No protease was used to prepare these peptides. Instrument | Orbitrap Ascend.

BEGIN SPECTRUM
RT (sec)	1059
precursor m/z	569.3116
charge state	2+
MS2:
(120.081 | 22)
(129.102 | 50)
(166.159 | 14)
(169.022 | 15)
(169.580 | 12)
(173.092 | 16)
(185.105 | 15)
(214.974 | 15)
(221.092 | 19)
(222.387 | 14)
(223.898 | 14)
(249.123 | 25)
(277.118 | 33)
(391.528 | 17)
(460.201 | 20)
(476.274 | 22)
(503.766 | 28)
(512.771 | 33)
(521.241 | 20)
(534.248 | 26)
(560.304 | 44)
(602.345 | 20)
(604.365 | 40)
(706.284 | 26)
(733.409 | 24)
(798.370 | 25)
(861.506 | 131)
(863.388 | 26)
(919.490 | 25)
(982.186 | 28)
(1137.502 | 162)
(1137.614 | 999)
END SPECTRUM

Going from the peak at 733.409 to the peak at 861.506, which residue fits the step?
A difference of 128.097 is observed; it matches lysine (K), residue mass 128.095.

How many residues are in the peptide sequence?
9 amino acid residues.

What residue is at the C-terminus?
L/I, leucine or isoleucine.

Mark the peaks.
476.274 [y4]; 604.365 [y5]; 733.409 [y6]; 861.506 [y7]; 277.118 [b2]; 534.248 [b4]; 919.490 [b7]; 503.766 [b8^2+]; 249.123 [a2]; 560.304 [precursor-H2O^2+]; 1137.614 [precursor]; 120.081 [F immonium]

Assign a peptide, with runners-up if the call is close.
FEKEKKESL - 99%